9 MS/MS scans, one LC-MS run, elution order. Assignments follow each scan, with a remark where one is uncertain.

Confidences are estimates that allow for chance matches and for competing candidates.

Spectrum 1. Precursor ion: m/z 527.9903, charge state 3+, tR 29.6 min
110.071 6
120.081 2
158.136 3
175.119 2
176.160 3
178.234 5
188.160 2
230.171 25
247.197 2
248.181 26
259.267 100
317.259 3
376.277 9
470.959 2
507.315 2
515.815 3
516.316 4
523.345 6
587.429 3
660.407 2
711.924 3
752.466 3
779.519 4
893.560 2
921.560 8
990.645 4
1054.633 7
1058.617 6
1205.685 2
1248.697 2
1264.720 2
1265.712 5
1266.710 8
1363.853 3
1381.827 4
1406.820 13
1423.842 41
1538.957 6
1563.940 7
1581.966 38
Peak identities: y1 +K[TMT6plex] = 376.277, y2 +F = 523.345, y3 +H = 660.407, b1 +[TMT6plex]-K[TMT6plex] = 587.429, b4 +GYN = 921.560, b5 +H = 1058.617, b6 +F = 1205.685, a3 = 779.519, a4 = 893.560, imm. H = 110.071, imm. F = 120.081, tag ion = 230.171
First choice: [TMT6plex]-K[TMT6plex]GYNHFK[TMT6plex] at M+1
Assignment confidence: 0.65

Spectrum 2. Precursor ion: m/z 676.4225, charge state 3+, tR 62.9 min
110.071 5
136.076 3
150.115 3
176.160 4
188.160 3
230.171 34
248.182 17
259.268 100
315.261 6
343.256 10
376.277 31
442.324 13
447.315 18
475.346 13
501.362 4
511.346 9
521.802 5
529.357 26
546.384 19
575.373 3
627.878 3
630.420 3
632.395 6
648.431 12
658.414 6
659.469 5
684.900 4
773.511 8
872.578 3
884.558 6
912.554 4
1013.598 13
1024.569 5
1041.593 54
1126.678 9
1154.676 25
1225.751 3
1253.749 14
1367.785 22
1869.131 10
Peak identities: y1 +K[TMT6plex] = 376.277, y2 +V = 475.346, y3 +A = 546.384, y4 +I = 659.469, y5 +N = 773.511, y6 +V = 872.578, b6 = 912.554, b7 +E = 1041.593, b8 +I = 1154.676, b9 +V = 1253.749, b10 +N = 1367.785, y3-NH3 = 529.357, b7-NH3 = 1024.569, a6 = 884.558, a7 = 1013.598, a8 = 1126.678, a9 = 1225.751, tag ion = 230.171
First choice: [TMT6plex]-TRPQTVEIVNIAVK[TMT6plex] at M+1
Assignment confidence: 0.99
Modifications: a TMT 6/10/11-plex tag on the N-terminus and a TMT 6/10/11-plex tag on K14 | Chemical formula: C85[13C]8H162N22[15N]2O25 | Share of listed intensity explained: 54% | Backbone bonds with an ion: 8 of 13 | Protein: Uncharacterized N-acetyltransferase YvbK (yvbK, O32248)

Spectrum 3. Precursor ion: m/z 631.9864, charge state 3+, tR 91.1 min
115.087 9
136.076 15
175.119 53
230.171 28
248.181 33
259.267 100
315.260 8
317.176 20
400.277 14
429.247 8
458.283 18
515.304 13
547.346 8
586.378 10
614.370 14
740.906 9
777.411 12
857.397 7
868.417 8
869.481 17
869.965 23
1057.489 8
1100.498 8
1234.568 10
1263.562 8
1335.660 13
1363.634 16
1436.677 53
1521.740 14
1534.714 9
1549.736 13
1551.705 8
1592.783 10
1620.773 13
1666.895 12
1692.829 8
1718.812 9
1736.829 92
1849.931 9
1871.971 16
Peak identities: none
First choice: not identified

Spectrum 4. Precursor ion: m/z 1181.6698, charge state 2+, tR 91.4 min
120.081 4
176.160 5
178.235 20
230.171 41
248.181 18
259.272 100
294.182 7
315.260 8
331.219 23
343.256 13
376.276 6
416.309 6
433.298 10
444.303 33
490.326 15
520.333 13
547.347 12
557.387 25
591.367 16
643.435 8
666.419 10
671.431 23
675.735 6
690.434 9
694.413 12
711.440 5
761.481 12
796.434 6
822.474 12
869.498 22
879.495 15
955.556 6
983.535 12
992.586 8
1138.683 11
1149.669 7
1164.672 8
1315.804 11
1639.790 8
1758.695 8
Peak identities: y1 +K[TMT6plex] = 376.276, y2 +G = 433.298, y3 +S = 520.333, y4 +A = 591.367, y5 +V = 690.434, y6 +A = 761.481, b1 +[TMT6plex]-T = 331.219, b2 +L = 444.303, b3 +L = 557.387, b4 +N = 671.431, b6-CH4SO = 869.498, b7-CH4SO = 983.535, a2 = 416.309, a4 = 643.435, PPV internal = 294.182, imm. F = 120.081, tag ion = 230.171
First choice: [TMT6plex]-TLLNM[Oxidation]DNPPVFLAVASGK[TMT6plex] at M+1
Assignment confidence: 0.95
Modifications: a TMT 6/10/11-plex tag on the N-terminus, oxidation on M5 and a TMT 6/10/11-plex tag on K18 | Chemical formula: C101[13C]8H179N23[15N]2O30S | Share of listed intensity explained: 45% | Backbone bonds with an ion: 10 of 17 | Protein: Iron-sulfur cluster carrier protein (salA, P50863)

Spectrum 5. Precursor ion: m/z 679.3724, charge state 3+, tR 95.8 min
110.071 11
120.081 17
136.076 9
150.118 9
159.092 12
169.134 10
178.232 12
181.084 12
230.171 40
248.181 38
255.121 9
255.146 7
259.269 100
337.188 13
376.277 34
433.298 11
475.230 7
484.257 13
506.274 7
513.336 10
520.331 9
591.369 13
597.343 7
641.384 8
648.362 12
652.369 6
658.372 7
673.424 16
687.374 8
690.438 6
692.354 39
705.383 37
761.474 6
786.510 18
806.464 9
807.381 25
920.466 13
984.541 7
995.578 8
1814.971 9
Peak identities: y4 = 506.274, y5 +W = 692.354, y6 +N[Deamidated] = 807.381, y7 +L = 920.466, b4 = 648.362, b5 +G = 705.383, y2-NH3 = 255.146, b5-CH4SO = 641.384, b5-H2O = 687.374, b8-H2O = 984.541, imm. F = 120.081, imm. W = 159.092, tag ion = 230.171
First choice: [TMT6plex]-GM[Oxidation]LTGPVTILN[Deamidated]WSFPR at M+1
Assignment confidence: 0.85
Modifications: a TMT 6/10/11-plex tag on the N-terminus, oxidation on M2 and deamidation on N11 | Chemical formula: C91[13C]4H148N21[15N]O25S | Share of listed intensity explained: 36% | Backbone bonds with an ion: 6 of 15 | Protein: 5-methyltetrahydropteroyltriglutamate--homocysteine methyltransferase (metE, P80877)

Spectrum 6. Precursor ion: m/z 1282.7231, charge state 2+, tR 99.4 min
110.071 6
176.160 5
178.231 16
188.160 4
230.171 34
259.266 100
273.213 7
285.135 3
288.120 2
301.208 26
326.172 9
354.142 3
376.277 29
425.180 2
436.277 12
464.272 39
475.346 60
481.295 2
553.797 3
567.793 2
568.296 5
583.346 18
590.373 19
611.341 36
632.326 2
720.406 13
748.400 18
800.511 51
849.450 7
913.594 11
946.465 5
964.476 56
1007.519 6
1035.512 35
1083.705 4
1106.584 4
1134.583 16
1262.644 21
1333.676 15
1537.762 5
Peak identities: y1 +K[TMT6plex] = 376.277, y2 +V = 475.346, y3 +D = 590.373, y5 +PI = 800.511, y6 +L = 913.594, y8 +GL = 1083.705, b1 +[TMT6plex]-A = 301.208, b2 +Y = 464.272, b3 +F = 611.341, b4 +H = 748.400, b5 +T = 849.450, b6 +D = 964.476, b7 +A = 1035.512, b8 +V = 1134.583, b9 +Q = 1262.644, b10 +A = 1333.676, b12 +FG = 1537.762, b6-H2O = 946.465, a1 = 273.213, a2 = 436.277, a3 = 583.346, a4 = 720.406, a7 = 1007.519, a8 = 1106.584, FH internal = 285.135, TDA internal = 288.120, PID internal = 326.172, HTD internal = 354.142, HTDA internal = 425.180, imm. H = 110.071, tag ion = 230.171
First choice: [TMT6plex]-AYFHTDAVQAFGLLPIDVK[TMT6plex] at M+1
Assignment confidence: 0.99
Modifications: a TMT 6/10/11-plex tag on the N-terminus and a TMT 6/10/11-plex tag on K19 | Chemical formula: C116[13C]8H189N25[15N]2O31 | Share of listed intensity explained: 80% | Backbone bonds with an ion: 17 of 18 | Protein: Putative cysteine desulfurase IscS 1 (iscS1, O34599)

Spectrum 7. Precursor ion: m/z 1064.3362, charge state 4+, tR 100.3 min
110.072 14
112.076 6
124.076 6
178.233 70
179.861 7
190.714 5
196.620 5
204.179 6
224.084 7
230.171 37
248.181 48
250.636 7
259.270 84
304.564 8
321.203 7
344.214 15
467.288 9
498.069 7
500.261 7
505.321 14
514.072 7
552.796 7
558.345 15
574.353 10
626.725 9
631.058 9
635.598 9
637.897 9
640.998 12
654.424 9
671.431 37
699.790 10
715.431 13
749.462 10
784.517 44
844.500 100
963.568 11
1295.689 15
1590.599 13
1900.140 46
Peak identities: y2 +EK[TMT6plex] = 505.321, y5 +PEI = 844.500, b1 +[TMT6plex]-N = 344.214, b3 +IT = 558.345, b4 +I = 671.431, b5 +L = 784.517, b13 = 1900.140, imm. H = 110.072, tag ion = 230.171
First choice: [TMT6plex]-NITILPFSAENIK[TMT6plex]PGMTVIAGNAFPDTHPEIEK[TMT6plex] at M+2
Assignment confidence: 0.35
Alternatives: [TMT6plex]-NITILPFSAENIK[TMT6plex]PGMTVIAGN[Deamidated]AFPDTHPEIEK[TMT6plex] at M+1, probability 0.20; [TMT6plex]-NITILPFSAEN[Deamidated]IK[TMT6plex]PGMTVIAGNAFPDTHPEIEK[TMT6plex] at M+1, probability 0.05

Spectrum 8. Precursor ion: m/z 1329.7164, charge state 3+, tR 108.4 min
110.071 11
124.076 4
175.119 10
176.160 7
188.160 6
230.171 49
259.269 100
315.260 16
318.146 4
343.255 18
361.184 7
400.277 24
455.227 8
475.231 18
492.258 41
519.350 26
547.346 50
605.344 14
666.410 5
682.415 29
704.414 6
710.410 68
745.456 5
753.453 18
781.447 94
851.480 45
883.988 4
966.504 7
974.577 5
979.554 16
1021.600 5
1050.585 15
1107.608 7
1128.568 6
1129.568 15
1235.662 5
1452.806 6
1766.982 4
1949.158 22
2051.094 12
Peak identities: y1 +R = 175.119, y4 +PGY = 492.258, y5 +L = 605.344, y6 +V = 704.414, y7 +F = 851.480, y8 +D = 966.504, y10 +K[TMT6plex]E = 1452.806, b1 +[TMT6plex]-L = 343.255, b2 +G = 400.277, b3 +F = 547.346, b4 +Y = 710.410, b5 +A = 781.447, b7 +PT = 979.554, b8 +A = 1050.585, b9 +G = 1107.608, b10 +Q = 1235.662, y4-NH3 = 475.231, a1 = 315.260, a3 = 519.350, a4 = 682.415, a5 = 753.453, PGY internal = 318.146, PTAGQ internal = 455.227, imm. H = 110.071, tag ion = 230.171
First choice: [TMT6plex]-LGFYAPTAGQEASQIATHFALEK[TMT6plex]EDFVLPGYR at M+2
Assignment confidence: 0.85
Modifications: a TMT 6/10/11-plex tag on the N-terminus and a TMT 6/10/11-plex tag on K23 | Chemical formula: C179[13C]8H280N42[15N]2O52 | Share of listed intensity explained: 74% | Backbone bonds with an ion: 16 of 31 | Protein: Pyruvate dehydrogenase E1 component subunit alpha (pdhA, P21881)

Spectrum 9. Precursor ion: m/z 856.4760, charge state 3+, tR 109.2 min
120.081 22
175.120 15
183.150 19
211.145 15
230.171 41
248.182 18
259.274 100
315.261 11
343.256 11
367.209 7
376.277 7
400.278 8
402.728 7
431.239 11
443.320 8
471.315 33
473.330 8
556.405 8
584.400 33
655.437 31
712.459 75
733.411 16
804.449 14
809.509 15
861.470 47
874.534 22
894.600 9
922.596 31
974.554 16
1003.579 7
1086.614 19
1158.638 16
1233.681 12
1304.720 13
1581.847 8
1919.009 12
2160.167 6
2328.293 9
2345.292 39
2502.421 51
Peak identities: y1 +R = 175.120, y6 = 874.534, y7 +E = 1003.579, b1 +[TMT6plex]-I = 343.256, b2 +G = 400.278, b3 +A = 471.315, b4 +I = 584.400, b5 +A = 655.437, b6 +G = 712.459, b7 +P = 809.509, b8 +L = 922.596, y8-CH4SO = 1086.614, y9-CH4SO = 1233.681, y10-CH4SO = 1304.720, y19-CH4SO = 2160.167, a1 = 315.261, a3 = 443.320, a4 = 556.405, a8 = 894.600, imm. F = 120.081, tag ion = 230.171
First choice: [TMT6plex]-IGAIAGPLFEAFM[Oxidation]EGAVK[TMT6plex]DR at M+1
Assignment confidence: 0.99
Modifications: a TMT 6/10/11-plex tag on the N-terminus, oxidation on M13 and a TMT 6/10/11-plex tag on K18 | Chemical formula: C111[13C]8H190N26[15N]2O32S | Share of listed intensity explained: 51% | Backbone bonds with an ion: 11 of 19 | Protein: Acetyl-coenzyme A synthetase (acsA, P39062)

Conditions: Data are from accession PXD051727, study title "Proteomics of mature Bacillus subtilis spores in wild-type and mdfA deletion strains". Derived from Bacillus subtilis PY79. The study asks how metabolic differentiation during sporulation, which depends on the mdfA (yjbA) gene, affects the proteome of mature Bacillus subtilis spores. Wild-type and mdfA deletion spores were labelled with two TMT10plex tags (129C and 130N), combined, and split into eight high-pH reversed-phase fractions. Recorded for this sample: strain: PY79; material: mature spores; extract: high pH reversed-phase peptide fraction; fraction: 7. The protease used was trypsin. Mass spectrometer: Orbitrap Fusion.